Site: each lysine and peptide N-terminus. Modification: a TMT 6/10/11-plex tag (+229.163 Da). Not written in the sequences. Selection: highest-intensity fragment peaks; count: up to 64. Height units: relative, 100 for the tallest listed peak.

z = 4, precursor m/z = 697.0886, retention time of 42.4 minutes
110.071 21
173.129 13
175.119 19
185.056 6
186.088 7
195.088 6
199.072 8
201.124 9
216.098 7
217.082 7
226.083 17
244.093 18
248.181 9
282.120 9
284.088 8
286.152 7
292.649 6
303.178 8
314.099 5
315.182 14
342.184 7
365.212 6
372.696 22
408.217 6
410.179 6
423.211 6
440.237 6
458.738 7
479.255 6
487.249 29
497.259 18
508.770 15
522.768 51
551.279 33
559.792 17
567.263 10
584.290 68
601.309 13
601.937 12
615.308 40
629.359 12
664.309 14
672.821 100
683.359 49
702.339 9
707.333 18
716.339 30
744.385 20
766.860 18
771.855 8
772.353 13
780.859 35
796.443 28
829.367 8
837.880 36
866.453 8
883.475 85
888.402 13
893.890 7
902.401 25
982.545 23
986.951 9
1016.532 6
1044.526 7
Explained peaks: 175.119 y1+ +R; 303.178 y2+ +Q; 440.237 y3+ +H; 497.259 y4+ +G; 584.290 y5+ +S; 292.649 y5++; 683.359 y6+ +V; 342.184 y6++; 796.443 y7+ +L; 883.475 y8+ +S; 982.545 y9+ +V; 629.359 b3+ +RQD; 315.182 b3++; 744.385 b4+ +D; 372.696 b4++; 408.217 b5++ +A; 458.738 b6++ +T; 487.249 b7++ +G; 1044.526 b8+ +A; 522.768 b8++; 551.279 b9++ +G; 615.308 b10++ +Q; 672.821 b11++ +D; 716.339 b12++ +S; 780.859 b13++ +E; 837.880 b14++ +N; 902.401 b15++ +E; 286.152 y2-NH3+; 423.211 y3-NH3+; 567.263 y5-NH3+; 866.453 y8-NH3+; 664.309 b11-NH3++; 707.333 b12-H2O++; 771.855 b13-H2O++; 829.367 b14-NH3++; 893.890 b15-NH3++; 1016.532 a8+; 173.129 internal SL-CO; 186.088 internal GQ; 195.088 internal GH; 199.072 internal SE-H2O; 201.124 internal SL; 216.098 internal QD-CO; 217.082 internal SE; 244.093 internal QD; 282.120 internal SGH; 410.179 internal SGHQ; 110.071 Imm-H; 772.353 b13-H2O++ isotope
Call: RQDDATGAGQDSENEVSLVSGHQR (0.99)
Formula: C108[13C]4H182N37[15N]O45 | Calculated monoisotopic mass: 2784.3226 Da | Mass error: +1.0 ppm | Intensity explained: 86% | Cleavages seen: 21 of 23 | Species: Homo sapiens | Stretches of unproven order: R1-D3

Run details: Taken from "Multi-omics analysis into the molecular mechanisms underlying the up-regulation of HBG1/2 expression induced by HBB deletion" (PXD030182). This one is from Homo sapiens. Digestion of the proteins employed trypsin. For these measurements the instrument was LTQ Orbitrap and fragmentation was done by HCD.